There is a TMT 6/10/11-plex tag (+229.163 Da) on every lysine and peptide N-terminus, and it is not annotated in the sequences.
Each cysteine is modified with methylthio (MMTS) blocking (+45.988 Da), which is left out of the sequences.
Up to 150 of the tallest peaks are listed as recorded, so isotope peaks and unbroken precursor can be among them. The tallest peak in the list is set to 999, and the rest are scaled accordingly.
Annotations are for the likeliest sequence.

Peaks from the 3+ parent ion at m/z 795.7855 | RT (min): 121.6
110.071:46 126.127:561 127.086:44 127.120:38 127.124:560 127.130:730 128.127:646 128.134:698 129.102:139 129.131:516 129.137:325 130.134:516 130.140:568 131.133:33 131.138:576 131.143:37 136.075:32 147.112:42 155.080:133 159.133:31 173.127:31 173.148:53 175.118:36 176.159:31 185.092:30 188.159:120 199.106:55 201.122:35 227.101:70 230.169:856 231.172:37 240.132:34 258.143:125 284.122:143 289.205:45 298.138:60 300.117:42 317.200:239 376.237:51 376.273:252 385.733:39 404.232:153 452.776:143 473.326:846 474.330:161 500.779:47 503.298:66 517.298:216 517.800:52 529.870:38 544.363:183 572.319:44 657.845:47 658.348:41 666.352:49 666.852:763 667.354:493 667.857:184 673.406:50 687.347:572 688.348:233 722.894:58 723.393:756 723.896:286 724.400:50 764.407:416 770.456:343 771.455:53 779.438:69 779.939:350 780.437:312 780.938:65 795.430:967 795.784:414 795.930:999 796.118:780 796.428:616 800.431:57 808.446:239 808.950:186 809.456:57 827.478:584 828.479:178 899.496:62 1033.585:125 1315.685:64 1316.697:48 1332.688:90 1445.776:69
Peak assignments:
tag reporter: 126.127
internal GP-CO: 127.086
tag reporter: 127.120
tag reporter: 127.124
tag reporter: 127.130
tag reporter: 128.127
tag reporter: 128.134
tag reporter: 129.131
tag reporter: 129.137
tag reporter: 130.134
tag reporter: 130.140
tag reporter: 131.133
tag reporter: 131.138
tag reporter: 131.143
internal GP: 155.080
internal PS: 185.092
internal EP-CO: 199.106
internal EP: 227.101
intact tag: 230.169
intact tag iso1: 231.172
internal GPE: 284.122
a1: 289.205
internal PEA: 298.138
internal PSD: 300.117
b1: 317.200
y1: 376.273
y5++: 385.733
b4++: 452.776
y2: 473.326
y2 iso1: 474.330
b5++: 517.298
b5++ iso1: 517.800
y3: 544.363
b8-H2O++: 657.845
b8-H2O++ iso1: 658.348
b8++: 666.852
b8++ iso1: 667.354
b8++ iso2: 667.857
y4: 673.406
b9++: 723.393
b9++ iso1: 723.896
b9++ iso2: 724.400
y5: 770.456
y5 iso1: 771.455
b10++: 779.939
b10++ iso1: 780.437
b10++ iso2: 780.938
prec+++: 795.784
prec+++ iso1: 796.118
b11++: 808.446
b11++ iso1: 808.950
b11++ iso2: 809.456
y6: 827.478
y6 iso1: 828.479
b5: 1033.585
b8: 1332.688
b9: 1445.776
Best candidate: SKTEEPSDLIGPEAPK
Estimated confidence: confident, 99%
Mods: only the fixed ones; Theoretical neutral mass: 2384.3407 Da; Bonds covered: 11 of 15; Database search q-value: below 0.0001; Protein: NF-kappa-B-activating protein (Nkap, Q4V7C9); Residues: 282-297; Protein's organism: Rattus norvegicus; Observed mass: 2384.335 Da

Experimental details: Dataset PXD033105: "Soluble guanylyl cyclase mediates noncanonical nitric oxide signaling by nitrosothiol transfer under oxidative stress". Organisms in this study: Mus musculus and Rattus norvegicus. Peptides were produced with trypsin as the protease. The experiment used Q Exactive HF as its mass spectrometer.